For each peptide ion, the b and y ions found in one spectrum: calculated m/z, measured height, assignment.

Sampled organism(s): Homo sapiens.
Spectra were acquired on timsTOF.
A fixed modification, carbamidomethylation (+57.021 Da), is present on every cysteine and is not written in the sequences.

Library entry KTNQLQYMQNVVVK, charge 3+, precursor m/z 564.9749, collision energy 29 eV
m/z 345.250: 45 y3
m/z 444.318: 26 y4
m/z 472.251: 38 b4
m/z 504.253: 41 b8^2
m/z 558.361: 62 y5
m/z 585.336: 76 b5
m/z 686.420: 100 y6
m/z 713.394: 36 b6
m/z 817.460: 43 y7
m/z 876.457: 43 b7
m/z 980.523: 48 y8
m/z 1007.498: 6 b8

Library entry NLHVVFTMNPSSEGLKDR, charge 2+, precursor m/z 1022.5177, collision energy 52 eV
m/z 365.193: 100 b3
m/z 464.262: 42 b4
m/z 563.330: 72 b5
m/z 588.346: 44 y5
m/z 710.398: 33 b6
m/z 717.389: 20 y6
m/z 804.421: 43 y7
m/z 891.453: 31 y8
m/z 988.506: 30 y9
m/z 1056.530: 33 b9
m/z 1102.549: 39 y10
m/z 1153.582: 6 b10
m/z 1233.589: 49 y11
m/z 1334.637: 40 y12
m/z 1481.705: 15 y13
m/z 1580.774: 24 y14

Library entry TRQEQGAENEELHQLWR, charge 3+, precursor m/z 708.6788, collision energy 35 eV
m/z 361.198: 18 y2
m/z 370.204: 100 y5^2
m/z 386.191: 70 b7^2
m/z 474.282: 72 y3
m/z 491.267: 55 y7^2
m/z 515.257: 43 b4
m/z 602.341: 21 y4
m/z 612.810: 47 y9^2
m/z 643.316: 17 b5
m/z 677.331: 32 y10^2
m/z 700.337: 45 b6
m/z 739.400: 78 y5
m/z 771.374: 38 b7
m/z 805.390: 51 y13^2
m/z 852.484: 19 y6
m/z 882.419: 46 b15^2
m/z 900.417: 32 b8
m/z 1014.460: 32 b9
m/z 1272.545: 29 b11

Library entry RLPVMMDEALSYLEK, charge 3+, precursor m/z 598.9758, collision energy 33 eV
m/z 376.713: 30 y6^2
m/z 389.239: 29 y3
m/z 466.314: 66 b4
m/z 552.303: 15 y4
m/z 597.354: 100 b5
m/z 599.787: 19 y10^2
m/z 639.335: 74 y5
m/z 728.395: 33 b6
m/z 752.419: 45 y6
m/z 823.456: 22 y7
m/z 843.422: 26 b7
m/z 952.499: 23 y8
m/z 972.464: 26 b8
m/z 1043.501: 5 b9
m/z 1067.526: 27 y9
m/z 1198.566: 28 y10

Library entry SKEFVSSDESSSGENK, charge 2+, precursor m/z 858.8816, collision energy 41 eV
m/z 261.156: 100 y2
m/z 345.177: 63 b3
m/z 492.245: 63 b4
m/z 591.314: 64 b5
m/z 621.284: 47 y6
m/z 678.346: 64 b6
m/z 708.316: 82 y7
m/z 765.378: 41 b7
m/z 952.385: 33 y9
m/z 1009.447: 11 b9
m/z 1096.479: 67 b10
m/z 1126.449: 70 y11
m/z 1225.518: 60 y12
m/z 1372.586: 18 y13
m/z 1501.629: 34 y14

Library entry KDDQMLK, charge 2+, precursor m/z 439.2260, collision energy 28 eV
m/z 260.197: 54 y2
m/z 359.156: 92 b3
m/z 391.237: 21 y3
m/z 487.215: 66 b4
m/z 519.296: 42 y4
m/z 618.255: 34 b5
m/z 634.323: 95 y5
m/z 731.339: 49 b6
m/z 749.350: 100 y6

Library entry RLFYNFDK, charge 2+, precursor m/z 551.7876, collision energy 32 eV
m/z 262.140: 49 y2
m/z 270.192: 52 b2
m/z 409.208: 60 y3
m/z 417.261: 26 b3
m/z 523.251: 35 y4
m/z 580.324: 46 b4
m/z 686.314: 60 y5
m/z 694.367: 100 b5
m/z 833.383: 7 y6
m/z 841.436: 44 b6
m/z 956.462: 58 b7

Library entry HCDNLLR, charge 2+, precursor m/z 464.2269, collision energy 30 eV
m/z 288.203: 17 y2
m/z 298.097: 19 b2
m/z 401.287: 14 y3
m/z 413.124: 12 b3
m/z 515.330: 51 y4
m/z 527.167: 30 b4
m/z 630.357: 61 y5
m/z 640.251: 20 b5
m/z 753.335: 14 b6
m/z 790.388: 100 y6

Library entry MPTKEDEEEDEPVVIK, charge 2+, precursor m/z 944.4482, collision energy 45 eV
m/z 260.197: 83 y2
m/z 458.243: 25 b4
m/z 555.386: 88 y5
m/z 684.429: 47 y6
m/z 702.313: 78 b6
m/z 799.456: 100 y7
m/z 1057.541: 30 y9

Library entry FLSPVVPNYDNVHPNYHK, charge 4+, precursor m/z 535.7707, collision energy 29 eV
m/z 284.172: 48 y2
m/z 348.192: 22 b3
m/z 445.245: 54 b4
m/z 544.313: 33 b5
m/z 561.278: 32 y4
m/z 562.268: 27 y9^2
m/z 643.381: 12 b6
m/z 643.799: 32 y10^2
m/z 658.331: 100 y5
m/z 700.821: 29 y11^2
m/z 749.347: 39 y12^2
m/z 795.390: 23 y6
m/z 894.458: 13 y7
m/z 1008.501: 15 y8
m/z 1123.528: 9 y9
m/z 1286.591: 17 y10

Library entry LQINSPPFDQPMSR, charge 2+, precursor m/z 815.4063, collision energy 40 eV
m/z 242.150: 98 b2
m/z 490.244: 53 y4
m/z 556.309: 100 b5
m/z 618.303: 75 y5
m/z 653.362: 47 b6
m/z 733.330: 36 y6
m/z 897.483: 44 b8
m/z 977.451: 39 y8
m/z 1012.510: 45 b9
m/z 1074.504: 50 y9
m/z 1161.536: 51 y10
m/z 1237.621: 65 b11
m/z 1275.579: 32 y11
m/z 1388.663: 19 y12

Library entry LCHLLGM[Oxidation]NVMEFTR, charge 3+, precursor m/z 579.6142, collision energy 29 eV
m/z 276.167: 31 y2
m/z 423.235: 100 y3
m/z 524.265: 27 b4
m/z 527.762: 48 b9^2
m/z 552.278: 41 y4
m/z 637.349: 16 b5
m/z 683.318: 53 y5
m/z 694.370: 41 b6
m/z 782.387: 14 y6
m/z 841.406: 56 b7
m/z 896.429: 17 y7
m/z 955.449: 7 b8

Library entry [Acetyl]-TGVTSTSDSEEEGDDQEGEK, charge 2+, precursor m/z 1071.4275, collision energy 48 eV
m/z 333.177: 41 y3
m/z 462.219: 100 y4
m/z 590.278: 51 y5
m/z 705.305: 39 y6
m/z 820.332: 5 y7
m/z 877.353: 11 y8
m/z 878.374: 15 b9
m/z 1006.396: 18 y9
m/z 1007.416: 6 b10
m/z 1135.439: 60 y10
m/z 1136.459: 10 b11
m/z 1265.502: 30 b12
m/z 1351.513: 15 y12
m/z 1553.572: 22 y14
m/z 1654.620: 24 y15

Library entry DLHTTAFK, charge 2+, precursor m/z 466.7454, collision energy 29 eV
m/z 294.181: 23 y2
m/z 365.218: 36 y3
m/z 366.177: 100 b3
m/z 466.266: 30 y4
m/z 467.225: 25 b4
m/z 567.314: 72 y5
m/z 568.273: 45 b5
m/z 639.310: 24 b6
m/z 704.373: 50 y6
m/z 786.378: 36 b7